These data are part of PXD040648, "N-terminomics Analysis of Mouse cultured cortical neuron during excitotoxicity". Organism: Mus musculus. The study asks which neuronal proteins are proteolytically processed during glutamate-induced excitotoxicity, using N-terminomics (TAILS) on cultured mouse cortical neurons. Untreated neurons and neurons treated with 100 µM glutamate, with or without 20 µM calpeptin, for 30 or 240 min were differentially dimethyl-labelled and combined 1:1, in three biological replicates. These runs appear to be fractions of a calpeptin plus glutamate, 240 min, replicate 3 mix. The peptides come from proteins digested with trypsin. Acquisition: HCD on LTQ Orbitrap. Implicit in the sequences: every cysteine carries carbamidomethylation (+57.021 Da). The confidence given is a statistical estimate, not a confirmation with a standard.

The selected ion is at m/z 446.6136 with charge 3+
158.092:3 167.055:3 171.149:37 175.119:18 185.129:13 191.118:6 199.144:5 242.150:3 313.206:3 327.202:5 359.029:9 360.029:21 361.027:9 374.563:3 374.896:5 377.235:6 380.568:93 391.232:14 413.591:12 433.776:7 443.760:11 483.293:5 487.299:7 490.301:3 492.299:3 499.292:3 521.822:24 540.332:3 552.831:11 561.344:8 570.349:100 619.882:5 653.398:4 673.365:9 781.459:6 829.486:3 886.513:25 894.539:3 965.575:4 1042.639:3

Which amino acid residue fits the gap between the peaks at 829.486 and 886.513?
For a gap of 57.027, the match is glycine (G), with residue mass 57.021.

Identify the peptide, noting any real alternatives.
VVPK[+28.0313]GK[+28.0313]GEQIAR
Certainty: 90%

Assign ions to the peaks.
158.092  y1-NH3
171.149  a2
175.119  y1
185.129  internal IA
199.144  b2
242.150  internal QI
380.568  y10^3
413.591  y11^3
443.760  y8^2
487.299  y4
490.301  b9^2
521.822  y9^2
561.344  y10-H2O^2
570.349  y10^2
619.882  y11^2
653.398  internal PK[+28.0313]GK[+28.0313]GE
673.365  y6
829.486  y7
886.513  y8
1042.639  y9